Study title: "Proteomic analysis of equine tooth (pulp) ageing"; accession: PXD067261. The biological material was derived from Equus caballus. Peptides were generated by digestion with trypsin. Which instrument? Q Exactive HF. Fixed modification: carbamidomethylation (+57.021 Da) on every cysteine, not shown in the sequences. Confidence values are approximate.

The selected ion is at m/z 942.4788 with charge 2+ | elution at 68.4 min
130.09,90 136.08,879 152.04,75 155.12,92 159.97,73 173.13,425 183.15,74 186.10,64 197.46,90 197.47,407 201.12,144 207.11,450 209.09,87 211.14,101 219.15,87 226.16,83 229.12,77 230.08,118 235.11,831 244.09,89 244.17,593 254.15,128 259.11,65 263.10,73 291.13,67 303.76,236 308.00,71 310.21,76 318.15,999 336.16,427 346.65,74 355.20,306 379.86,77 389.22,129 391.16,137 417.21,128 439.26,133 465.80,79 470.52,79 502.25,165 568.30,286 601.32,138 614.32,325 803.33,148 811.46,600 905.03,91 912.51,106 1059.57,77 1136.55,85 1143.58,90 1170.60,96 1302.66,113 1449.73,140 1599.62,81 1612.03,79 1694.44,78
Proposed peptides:
- YATVFDQFTPLVEEPK - 99%
Calculated monoisotopic mass: 1882.9353 Da | Intensity explained: 72% | Protein match: Albumin (ALB, A0A3Q2I2E9) | Precursor neutral mass: 1882.943 Da | Peptide ends: one end was not made by the enzyme
Assignments: 318.15 b3-H2O, 136.08 imm(Y), 235.11 b2, 811.46 y7, 244.17 y2, 207.11 a2, 336.16 b3, 173.13 internal TV-CO, 355.20 y3-H2O, 568.30 internal PLVEE, 502.25 y4, 201.12 internal TV, 1449.73 y12, 601.32 y5, 391.16 internal FDQ, 439.26 internal PLVE, 417.21 b4-H2O, 1302.66 y11, 912.51 y8, 211.14 internal PL, 1170.60 y10-NH3, 130.09 y1-NH3, 244.09 internal DQ, 226.16 y2-H2O, 229.12 internal VE, 1059.57 y9, 310.21 internal PLV, 183.15 internal PL-CO, 263.10 internal FD